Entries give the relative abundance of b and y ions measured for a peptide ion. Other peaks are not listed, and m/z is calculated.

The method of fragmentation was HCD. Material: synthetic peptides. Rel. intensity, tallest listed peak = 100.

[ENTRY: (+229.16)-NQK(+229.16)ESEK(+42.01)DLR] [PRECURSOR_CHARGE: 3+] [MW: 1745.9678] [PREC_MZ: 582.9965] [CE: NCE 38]
mass/charge,rel_int,label
175.119,15,y1
288.203,100,y2
344.213,3,b1
415.268,3,b3++
472.272,2,b2
479.790,6,b4++
523.306,2,b5++
573.336,3,y4
587.827,7,b6++
672.880,4,b7++
702.378,1,y5
730.393,52,b8++
786.935,4,b9++
789.410,3,y6
918.453,1,y7

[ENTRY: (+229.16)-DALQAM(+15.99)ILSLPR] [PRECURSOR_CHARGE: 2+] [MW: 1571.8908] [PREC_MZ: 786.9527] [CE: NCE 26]
mass/charge,rel_int,label
175.119,15,y1
272.172,61,y2
345.197,100,b1
385.256,17,y3
416.234,48,b2
472.288,28,y4
529.318,68,b3
585.372,17,y5
657.377,50,b4
698.456,13,y6
728.414,27,b5
845.491,10,y7
875.449,17,b6
916.528,22,y8
988.534,12,b7
1044.587,23,y9
1101.618,15,b8
1157.671,15,y10
1188.650,11,b9
1228.708,24,y11
1301.734,13,b10

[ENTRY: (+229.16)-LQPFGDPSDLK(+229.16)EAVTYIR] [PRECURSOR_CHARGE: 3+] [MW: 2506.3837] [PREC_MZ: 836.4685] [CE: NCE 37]
mass/charge,rel_int,label
175.119,26,y1
288.203,4,y2
343.254,41,b1
451.266,2,y3
471.313,44,b2
552.314,4,y4
604.864,4,y8++
651.382,2,y5
661.406,34,y9++
715.434,5,b4
718.919,3,y10++
722.420,8,y6
762.435,2,y11++
772.456,3,b5
810.962,100,y12++
828.972,4,b11++
851.462,5,y7
887.482,46,b6
893.493,4,b12++
896.986,4,y14++
929.012,6,b13++
970.520,5,y15++
978.546,4,b14++
1019.046,19,y16++
1029.070,3,b15++
1167.143,3,b17++
1186.594,8,b9
1620.916,5,y12

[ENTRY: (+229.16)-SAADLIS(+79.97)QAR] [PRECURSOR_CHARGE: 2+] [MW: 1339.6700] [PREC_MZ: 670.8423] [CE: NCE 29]
mass/charge,rel_int,label
175.119,36,y1
246.156,8,y2
317.202,16,b1
374.215,19,y3
388.239,9,b2
459.276,9,b3
541.213,3,y4
574.303,100,b4
687.387,21,b5
767.381,6,y6
800.472,9,b6
1166.566,2,b9

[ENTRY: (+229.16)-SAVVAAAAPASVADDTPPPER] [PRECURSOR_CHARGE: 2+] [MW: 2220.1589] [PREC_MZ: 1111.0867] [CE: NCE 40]
mass/charge,rel_int,label
175.119,27,y1
317.202,35,b1
388.239,85,b2
401.214,6,y3
487.308,100,b3
498.267,16,y4
586.376,63,b4
595.320,58,y5
657.413,59,b5
696.367,66,y6
728.450,52,b6
799.488,34,b7
811.394,29,y7
870.525,25,b8
997.458,4,y9
1096.527,3,y10
1183.559,3,y11
1351.649,27,y13
1422.686,9,y14
1493.723,10,y15
1564.760,6,y16
1635.797,10,y17
1734.866,4,y18

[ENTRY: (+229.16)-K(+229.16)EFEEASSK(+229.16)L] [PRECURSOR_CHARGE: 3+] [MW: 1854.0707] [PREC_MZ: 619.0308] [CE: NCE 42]
mass/charge,rel_int,label
132.102,2,y1
294.218,18,b1++
358.739,83,b2++
432.273,24,b3++
489.360,28,y2
496.794,75,b4++
561.316,100,b5++
576.392,38,y3
587.428,17,b1
596.834,44,b6++
640.350,27,b7++
663.424,59,y4
683.866,13,b8++
716.471,16,b2
734.461,44,y5
863.504,33,y6
992.546,26,y7
1121.624,17,b5
1139.615,13,y8
1192.661,12,b6
1268.657,9,y9
1279.693,7,b7
1366.725,4,b8

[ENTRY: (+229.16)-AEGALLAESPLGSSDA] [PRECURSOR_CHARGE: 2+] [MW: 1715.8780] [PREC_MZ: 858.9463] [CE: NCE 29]
mass/charge,rel_int,label
205.082,10,y2
292.114,10,y3
301.207,3,b1
379.146,6,y4
430.250,7,b2
436.167,18,y5
487.271,3,b3
549.251,3,y6
558.308,17,b4
646.304,79,y7
671.393,50,b5
733.336,35,y8
784.477,76,b6
855.514,49,b7
862.379,3,y9
933.416,4,y10
984.556,87,b8
1046.500,2,y11
1071.588,100,b9
1281.725,25,b11
1338.747,7,b12
1425.779,2,b13

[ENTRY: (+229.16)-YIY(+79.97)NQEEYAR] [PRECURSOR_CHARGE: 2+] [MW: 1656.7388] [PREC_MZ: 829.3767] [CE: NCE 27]
mass/charge,rel_int,label
175.119,96,y1
246.156,26,y2
393.234,100,b1
409.219,81,y3
506.318,45,b2
538.262,72,y4
667.305,17,y5
749.347,21,b3
795.363,16,y6
863.390,24,b4
909.406,11,y7
991.449,17,b5
1120.491,40,b6
1152.436,31,y8
1249.534,49,b7
1265.520,43,y9
1412.597,18,b8
1483.634,28,b9

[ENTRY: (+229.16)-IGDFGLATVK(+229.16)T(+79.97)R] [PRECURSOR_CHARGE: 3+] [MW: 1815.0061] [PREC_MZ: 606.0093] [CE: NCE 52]
mass/charge,rel_int,label
175.119,24,y1
343.254,19,b1
400.276,12,b2
515.303,100,b3
662.371,14,b4
719.393,46,b5
832.477,10,b6
903.514,3,b7

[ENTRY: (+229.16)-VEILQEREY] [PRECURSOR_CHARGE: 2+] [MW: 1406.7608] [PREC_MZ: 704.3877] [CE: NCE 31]
mass/charge,rel_int,label
182.081,7,y1
311.124,3,y2
329.239,38,b1
458.281,63,b2
467.225,44,y3
549.329,61,b7++
571.365,69,b3
596.267,9,y4
613.851,39,b8++
684.449,82,b4
724.326,16,y5
812.508,64,b5
837.410,36,y6
941.551,53,b6
950.494,59,y7
1079.537,100,y8